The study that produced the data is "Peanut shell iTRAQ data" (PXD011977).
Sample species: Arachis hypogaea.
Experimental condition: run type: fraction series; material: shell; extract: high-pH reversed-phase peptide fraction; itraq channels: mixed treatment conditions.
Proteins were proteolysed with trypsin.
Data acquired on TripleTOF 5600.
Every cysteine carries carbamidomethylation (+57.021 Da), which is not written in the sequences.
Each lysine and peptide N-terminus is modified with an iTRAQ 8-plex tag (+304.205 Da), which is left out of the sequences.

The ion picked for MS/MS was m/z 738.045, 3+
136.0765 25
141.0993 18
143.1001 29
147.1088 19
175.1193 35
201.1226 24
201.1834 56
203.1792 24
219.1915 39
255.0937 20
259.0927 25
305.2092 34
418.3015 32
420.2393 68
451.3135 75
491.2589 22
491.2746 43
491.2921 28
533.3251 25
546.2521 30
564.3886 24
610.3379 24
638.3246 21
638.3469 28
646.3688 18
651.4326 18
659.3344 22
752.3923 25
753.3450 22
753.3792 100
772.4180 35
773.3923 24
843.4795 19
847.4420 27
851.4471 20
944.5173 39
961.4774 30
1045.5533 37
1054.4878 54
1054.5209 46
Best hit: DAFN(deam)VSDLTTALIQENR
Probability correct: 75%
Alternative assignments: DAFNVSDLTTALIQENR with an M+1 precursor - 10%
Deamidation and a 13C precursor both add about 1 Da.
Marked peaks under the best match:
  175.12 y(1)
  659.33 y(5)
  772.42 y(6)
  843.48 y(7)
  944.52 y(8)
  1045.55 y(9)
  420.24 b(1)
  491.27 b(2)
  638.35 b(3)
  753.38 b(4)
  1054.49 b(7)